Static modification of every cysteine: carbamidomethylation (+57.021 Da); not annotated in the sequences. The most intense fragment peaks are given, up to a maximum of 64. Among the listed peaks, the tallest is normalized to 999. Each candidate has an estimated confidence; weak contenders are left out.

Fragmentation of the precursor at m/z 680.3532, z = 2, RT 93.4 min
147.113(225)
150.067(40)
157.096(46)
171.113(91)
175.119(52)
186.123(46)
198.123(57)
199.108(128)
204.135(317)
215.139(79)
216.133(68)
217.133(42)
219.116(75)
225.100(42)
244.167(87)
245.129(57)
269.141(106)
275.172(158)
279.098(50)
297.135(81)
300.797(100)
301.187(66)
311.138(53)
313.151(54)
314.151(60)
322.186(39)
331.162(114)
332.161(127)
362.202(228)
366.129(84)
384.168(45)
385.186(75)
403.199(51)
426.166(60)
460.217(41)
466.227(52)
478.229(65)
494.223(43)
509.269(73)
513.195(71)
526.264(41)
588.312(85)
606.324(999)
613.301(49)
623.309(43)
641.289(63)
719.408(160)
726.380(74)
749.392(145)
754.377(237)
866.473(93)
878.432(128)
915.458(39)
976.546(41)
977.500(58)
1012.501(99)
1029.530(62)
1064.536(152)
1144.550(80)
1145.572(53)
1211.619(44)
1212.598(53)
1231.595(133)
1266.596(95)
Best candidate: KSDYFLPFSAGK (confidence 50%); or KSDYFIPFSAGK (confidence 50%)
The I/L forms fit the peaks equally well.
Neutral mass: 1358.692 Da
Peak annotations under the best match: {"y6": 606.324, "y2": 204.135, "b6": 754.377, "y4": 362.202, "y1": 147.113, "y7": 719.408, "y3": 275.172, "y11": 1231.595, "b2-NH3": 199.108, "PFS internal": 332.161, "b3": 331.162, "y9-NH3": 1012.501, "y8": 866.473, "y6-H2O": 588.312, "SDY internal": 366.129, "y10": 1144.550, "a6": 726.380, "y5": 509.269, "SDYF internal": 513.195, "b2": 216.133, "b5": 641.289, "y9": 1029.530, "PFS-H2O internal": 314.151, "DYF internal": 426.166, "b2-H2O": 198.123, "PF internal": 245.129, "b3-H2O": 313.151, "YF internal": 311.138, "a4": 466.227, "PFSA internal": 403.199, "DY internal": 279.098, "y2-H2O": 186.123, "b4": 494.223, "PF-CO internal": 217.133, "PFSAG internal": 460.217}

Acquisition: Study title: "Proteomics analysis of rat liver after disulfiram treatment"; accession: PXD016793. Sample: Rattus norvegicus. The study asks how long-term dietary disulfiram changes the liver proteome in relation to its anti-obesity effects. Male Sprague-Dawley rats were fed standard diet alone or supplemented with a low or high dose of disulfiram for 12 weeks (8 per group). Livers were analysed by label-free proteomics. Experimental condition: strain: Sprague-Dawley; material: liver; treatment: none (standard diet alone); dose: 0 mg/kg body weight; medium: standard diet; time: 12 weeks. Proteolytic enzyme: trypsin. These are HCD spectra acquired on Q Exactive.